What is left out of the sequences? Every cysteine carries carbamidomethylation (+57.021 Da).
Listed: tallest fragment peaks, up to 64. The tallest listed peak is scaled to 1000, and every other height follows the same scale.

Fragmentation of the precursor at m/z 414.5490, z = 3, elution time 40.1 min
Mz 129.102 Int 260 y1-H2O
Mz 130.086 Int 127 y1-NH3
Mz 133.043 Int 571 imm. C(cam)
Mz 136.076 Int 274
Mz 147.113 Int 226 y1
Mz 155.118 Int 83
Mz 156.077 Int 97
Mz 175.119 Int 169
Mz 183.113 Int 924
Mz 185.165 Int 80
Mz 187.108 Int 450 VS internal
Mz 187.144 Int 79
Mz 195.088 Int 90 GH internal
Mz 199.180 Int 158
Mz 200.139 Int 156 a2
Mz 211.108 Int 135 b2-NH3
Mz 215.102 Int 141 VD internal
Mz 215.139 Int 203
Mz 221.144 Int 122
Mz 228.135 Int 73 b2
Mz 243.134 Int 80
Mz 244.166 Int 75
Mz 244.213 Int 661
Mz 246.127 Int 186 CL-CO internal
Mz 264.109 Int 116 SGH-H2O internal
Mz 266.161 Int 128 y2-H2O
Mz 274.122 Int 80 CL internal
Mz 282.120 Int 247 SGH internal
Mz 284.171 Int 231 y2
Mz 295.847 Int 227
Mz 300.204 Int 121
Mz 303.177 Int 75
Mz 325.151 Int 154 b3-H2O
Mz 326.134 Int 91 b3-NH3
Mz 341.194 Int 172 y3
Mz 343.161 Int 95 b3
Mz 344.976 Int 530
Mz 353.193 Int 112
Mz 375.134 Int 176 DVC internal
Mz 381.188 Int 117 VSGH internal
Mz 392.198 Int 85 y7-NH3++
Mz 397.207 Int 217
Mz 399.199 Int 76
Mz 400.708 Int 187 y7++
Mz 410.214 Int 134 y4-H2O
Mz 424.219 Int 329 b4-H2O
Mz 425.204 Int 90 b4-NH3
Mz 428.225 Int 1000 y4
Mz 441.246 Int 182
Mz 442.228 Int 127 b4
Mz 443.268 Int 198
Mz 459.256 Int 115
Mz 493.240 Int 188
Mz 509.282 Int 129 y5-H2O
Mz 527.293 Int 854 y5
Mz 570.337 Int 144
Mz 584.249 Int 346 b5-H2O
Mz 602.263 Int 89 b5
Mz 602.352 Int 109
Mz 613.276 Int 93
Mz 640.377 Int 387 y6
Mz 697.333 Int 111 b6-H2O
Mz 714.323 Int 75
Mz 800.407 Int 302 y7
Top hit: QVDVCLVSGHK (0.99)
Mods: only the fixed ones | Chemical formula: C52H88N16O17S | Explained intensity: 60% | Bonds covered: 9 of 10 | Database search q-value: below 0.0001 | Protein: Coronin (EHI_083590, C4M943) | Protein positions: 70-80 | Taxon: Entamoeba histolytica | Neutral mass: 1240.625 Da | Order not fixed by the main ion series: Q1-V2

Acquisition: Taxon: Entamoeba histolytica HM-1:IMSS. DSP crosslinking, anti-HA agarose immunoprecipitation, HA-peptide elution; SP3 cleanup, reduction/alkylation, on-bead trypsin digestion; nanoLC C18 reverse-phase, Orbitrap Fusion Lumos DDA with HCD; Mascot/Scaffold search. Recorded for this sample: strain: HM-1:IMSS; material: trophozoites; genotype: empty vector (pEhEx-HA mock); treatment: DSP crosslinking; medium: BIS medium; extract: anti-HA co-immunoprecipitation eluate. Peptides were generated by digestion with trypsin. What were the spectra measured on? Orbitrap Fusion Lumos.